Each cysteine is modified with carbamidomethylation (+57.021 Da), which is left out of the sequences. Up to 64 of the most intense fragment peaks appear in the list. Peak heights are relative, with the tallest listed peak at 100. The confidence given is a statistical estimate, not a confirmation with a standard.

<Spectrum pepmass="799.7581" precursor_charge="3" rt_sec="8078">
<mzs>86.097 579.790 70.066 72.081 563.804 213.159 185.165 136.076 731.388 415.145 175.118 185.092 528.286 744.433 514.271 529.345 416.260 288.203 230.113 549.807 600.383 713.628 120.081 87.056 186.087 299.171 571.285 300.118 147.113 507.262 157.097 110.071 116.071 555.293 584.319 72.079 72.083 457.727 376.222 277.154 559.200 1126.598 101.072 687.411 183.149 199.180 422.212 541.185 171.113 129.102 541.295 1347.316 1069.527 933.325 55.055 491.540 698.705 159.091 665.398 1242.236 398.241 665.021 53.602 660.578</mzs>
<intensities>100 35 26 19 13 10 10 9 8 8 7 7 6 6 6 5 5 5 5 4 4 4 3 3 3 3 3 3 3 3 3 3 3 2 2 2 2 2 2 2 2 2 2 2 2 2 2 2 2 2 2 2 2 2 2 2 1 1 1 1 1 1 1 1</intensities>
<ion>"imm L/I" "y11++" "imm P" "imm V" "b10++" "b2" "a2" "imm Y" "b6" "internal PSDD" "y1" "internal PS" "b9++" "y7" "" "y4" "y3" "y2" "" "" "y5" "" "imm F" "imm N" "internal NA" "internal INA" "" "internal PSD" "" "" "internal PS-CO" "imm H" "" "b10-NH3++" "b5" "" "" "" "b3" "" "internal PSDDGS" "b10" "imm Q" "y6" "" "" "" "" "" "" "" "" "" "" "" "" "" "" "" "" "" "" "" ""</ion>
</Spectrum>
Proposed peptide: LVYAHFPINALPSDDGSALQIR (prob. 99%)
PTMs: none | Error: +1.5 ppm | Bonds covered: 14 of 21 | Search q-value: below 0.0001 | Protein: Large subunit ribosomal protein L9e (CNAG_00034, J9VDR3) | Observed mass: 2396.252 Da

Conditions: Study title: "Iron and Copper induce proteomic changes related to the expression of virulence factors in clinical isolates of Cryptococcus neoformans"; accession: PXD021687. Sample from Cryptococcus neoformans VNI. Cells were broken by bead beating in lysis buffer and the cytoplasmic extract was cleaned on a concentrator gel. Proteins were reduced, alkylated and digested in-gel with trypsin. Label-free nanoLC-MS/MS was run on an EASY-nLC1000 with a Q Exactive HF. Sample details: strain: clinical isolate 2807 (VNI); material: cytoplasmic protein extract of yeast cells; medium: minimal medium. Proteolysis: trypsin. Instrument | Q Exactive HF.